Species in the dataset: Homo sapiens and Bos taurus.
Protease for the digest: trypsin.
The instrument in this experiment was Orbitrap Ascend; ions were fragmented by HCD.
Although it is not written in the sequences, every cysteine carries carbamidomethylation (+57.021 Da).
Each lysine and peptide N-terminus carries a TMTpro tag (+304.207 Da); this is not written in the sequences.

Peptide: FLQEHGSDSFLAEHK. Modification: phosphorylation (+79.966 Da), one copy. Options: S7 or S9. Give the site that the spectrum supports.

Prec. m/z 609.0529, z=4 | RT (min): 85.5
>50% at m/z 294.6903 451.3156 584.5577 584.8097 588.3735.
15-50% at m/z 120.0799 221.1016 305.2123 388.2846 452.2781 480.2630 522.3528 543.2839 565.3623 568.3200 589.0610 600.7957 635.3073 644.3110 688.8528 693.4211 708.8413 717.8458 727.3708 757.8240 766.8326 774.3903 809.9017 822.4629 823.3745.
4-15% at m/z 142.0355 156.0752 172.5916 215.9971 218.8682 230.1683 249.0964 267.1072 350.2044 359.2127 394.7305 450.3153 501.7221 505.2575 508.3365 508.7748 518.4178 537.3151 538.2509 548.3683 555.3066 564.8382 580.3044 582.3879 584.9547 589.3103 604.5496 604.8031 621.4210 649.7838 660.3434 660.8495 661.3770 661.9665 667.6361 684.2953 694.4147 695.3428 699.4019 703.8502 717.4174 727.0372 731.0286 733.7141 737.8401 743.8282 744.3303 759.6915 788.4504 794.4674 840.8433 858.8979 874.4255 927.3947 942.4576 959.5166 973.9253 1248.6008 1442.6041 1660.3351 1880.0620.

Take y7++ at 568.3200 and b8++ at 649.7838: this evidence fits S7 and not S9. The location is S7: FLQEHGS(+79.97)DSFLAEHK.

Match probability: 0.99
Peak annotations:
- y1, 451.32
- y2, 588.37
- y2++, 294.69
- y3, 717.42
- y3++, 359.21
- y4, 788.45
- y4++, 394.73
- y6+++, 350.20
- y7++, 568.32
- y10++, 737.84
- b1, 452.28
- b2, 565.36
- b3, 693.42
- b4, 822.46
- b5, 959.52
- b5++, 480.26
- b6++, 508.77
- b8++, 649.78
- b10++, 766.83
- b11++, 823.37
- b12++, 858.90
- y3-H2O, 699.40
- y9-H3PO4++, 660.34
- y10-H3PO4++, 688.85
- b7-H3PO4++, 543.28
- b8-H3PO4++, 600.80
- b9-H3PO4++, 644.31
- b9-H2O++, 684.30
- b10-H3PO4++, 717.85
- b10-H2O++, 757.82
- b11-H3PO4++, 774.39
- b12-H3PO4++, 809.90
- b13-H3PO4++, 874.43
- a4, 794.47
- precursor-H3PO4++++, 584.56
- precursor-H2O++++, 604.55
- internal EH-H2O, 249.10
- internal EH, 267.11
- imm F, 120.08
- tag ion, 305.21
- precursor-H3PO4++++ M+1, 584.81
- precursor-H2O++++ M+1, 604.80
- y9-H3PO4++ M+1, 660.85